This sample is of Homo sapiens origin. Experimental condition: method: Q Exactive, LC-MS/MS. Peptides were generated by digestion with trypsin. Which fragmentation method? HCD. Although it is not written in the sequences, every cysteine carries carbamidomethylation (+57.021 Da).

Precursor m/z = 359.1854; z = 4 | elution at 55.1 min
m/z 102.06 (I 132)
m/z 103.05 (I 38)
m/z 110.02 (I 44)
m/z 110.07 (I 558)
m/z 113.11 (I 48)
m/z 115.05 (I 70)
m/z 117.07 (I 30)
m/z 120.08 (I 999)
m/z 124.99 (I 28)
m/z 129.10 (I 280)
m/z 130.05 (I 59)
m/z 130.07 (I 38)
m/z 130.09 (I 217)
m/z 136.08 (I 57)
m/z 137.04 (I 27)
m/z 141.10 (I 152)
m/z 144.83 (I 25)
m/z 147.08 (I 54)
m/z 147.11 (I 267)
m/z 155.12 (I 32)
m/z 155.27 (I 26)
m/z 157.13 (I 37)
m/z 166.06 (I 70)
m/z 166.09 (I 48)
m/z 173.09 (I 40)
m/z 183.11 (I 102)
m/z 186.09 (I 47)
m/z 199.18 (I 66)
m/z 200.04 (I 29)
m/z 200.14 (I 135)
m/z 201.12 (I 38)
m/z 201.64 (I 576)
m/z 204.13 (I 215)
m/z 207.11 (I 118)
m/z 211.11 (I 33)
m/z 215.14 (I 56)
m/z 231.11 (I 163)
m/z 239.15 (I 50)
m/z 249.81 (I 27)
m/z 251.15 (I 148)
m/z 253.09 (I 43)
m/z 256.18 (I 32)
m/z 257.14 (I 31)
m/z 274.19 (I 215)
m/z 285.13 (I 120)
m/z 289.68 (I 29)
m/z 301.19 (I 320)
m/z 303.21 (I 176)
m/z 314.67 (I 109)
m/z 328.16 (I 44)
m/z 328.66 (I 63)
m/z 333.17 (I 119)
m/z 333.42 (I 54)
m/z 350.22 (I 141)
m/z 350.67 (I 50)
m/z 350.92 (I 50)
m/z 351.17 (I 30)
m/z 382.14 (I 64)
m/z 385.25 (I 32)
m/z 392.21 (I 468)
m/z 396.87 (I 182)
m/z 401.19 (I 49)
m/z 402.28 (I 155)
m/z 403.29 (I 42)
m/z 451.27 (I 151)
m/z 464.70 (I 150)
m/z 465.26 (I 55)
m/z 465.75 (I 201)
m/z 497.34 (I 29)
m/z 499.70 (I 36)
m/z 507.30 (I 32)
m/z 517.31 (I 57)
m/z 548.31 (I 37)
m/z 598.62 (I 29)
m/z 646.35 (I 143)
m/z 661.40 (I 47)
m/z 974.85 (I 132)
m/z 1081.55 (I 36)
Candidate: NLEFFHEDVRK
Certainty: near certain
Mods: none | Elemental formula: C65H96N18O19 | Calculated monoisotopic mass: 1432.7099 Da | Precursor error: +1.8 ppm | Bonds covered: 7 of 10 | From protein: Sickle tail protein homolog (KIAA1217, Q5T5P2) | Measured neutral mass: 1432.712 Da | Stretches of unproven order: N1-F4
Fragment matches:
ion	m/z
immonium E	102.06
immonium H	110.07
immonium F	120.08
y1-H2O	129.10
y1-NH3	130.09
y1	147.11
a2	200.14
y3^2+	201.64
b2-NH3	211.11
internal-VR	256.18
internal-FH-CO	257.14
internal-FH	285.13
y2	303.21
y5-H2O^2+	314.67
internal-HED	382.14
y3-NH3	385.25
y6^2+	392.21
y3	402.28
y7^2+	465.75
y4	517.31
y5	646.35